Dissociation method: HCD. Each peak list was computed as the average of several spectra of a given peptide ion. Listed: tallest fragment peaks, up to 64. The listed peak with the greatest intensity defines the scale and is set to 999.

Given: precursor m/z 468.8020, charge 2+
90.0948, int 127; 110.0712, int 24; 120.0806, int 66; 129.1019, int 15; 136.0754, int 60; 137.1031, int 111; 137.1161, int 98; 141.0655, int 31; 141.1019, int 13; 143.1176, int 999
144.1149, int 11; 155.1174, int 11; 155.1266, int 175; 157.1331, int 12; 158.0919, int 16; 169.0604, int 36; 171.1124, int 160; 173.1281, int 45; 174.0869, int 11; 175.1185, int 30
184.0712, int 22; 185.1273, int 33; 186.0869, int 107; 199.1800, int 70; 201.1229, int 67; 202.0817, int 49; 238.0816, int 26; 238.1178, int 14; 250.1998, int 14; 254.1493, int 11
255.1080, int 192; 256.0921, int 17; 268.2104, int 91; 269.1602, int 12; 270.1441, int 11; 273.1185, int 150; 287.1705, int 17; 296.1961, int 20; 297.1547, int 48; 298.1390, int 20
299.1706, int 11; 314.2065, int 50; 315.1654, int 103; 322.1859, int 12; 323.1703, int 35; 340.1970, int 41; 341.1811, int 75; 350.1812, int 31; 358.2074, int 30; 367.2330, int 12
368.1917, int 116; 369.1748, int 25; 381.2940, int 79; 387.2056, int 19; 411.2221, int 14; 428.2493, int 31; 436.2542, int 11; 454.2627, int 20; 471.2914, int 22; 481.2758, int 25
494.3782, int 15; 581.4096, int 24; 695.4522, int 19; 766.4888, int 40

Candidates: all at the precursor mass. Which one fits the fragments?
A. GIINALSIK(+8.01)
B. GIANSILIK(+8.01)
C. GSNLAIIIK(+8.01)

The answer is B, GIANSILIK(+8.01). The number of matched b and y ions is 4 for A, 8 for B and 4 for C.

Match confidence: very strong, 99%
Peak identities:
143.12	a2
255.11	int. ANS-H2O
155.13	y1
171.11	b2
273.12	int. ANS
186.09	int. AN
315.17	int. NSI
137.12	y1-H2O
268.21	y2
381.29	y3
201.12	int. SI
314.21	int. SIL
202.08	int. NS
297.15	int. NSI-H2O
173.13	int. SI-CO
766.49	y7
185.13	int. IA
428.25	int. NSIL
581.41	y5
184.07	int. NS-H2O
296.20	int. SIL-H2O
695.45	y6
158.09	int. AN-CO
494.38	y4
250.20	y2-H2O
157.13	int. IA-CO
174.09	int. NS-CO
299.17	int. IAN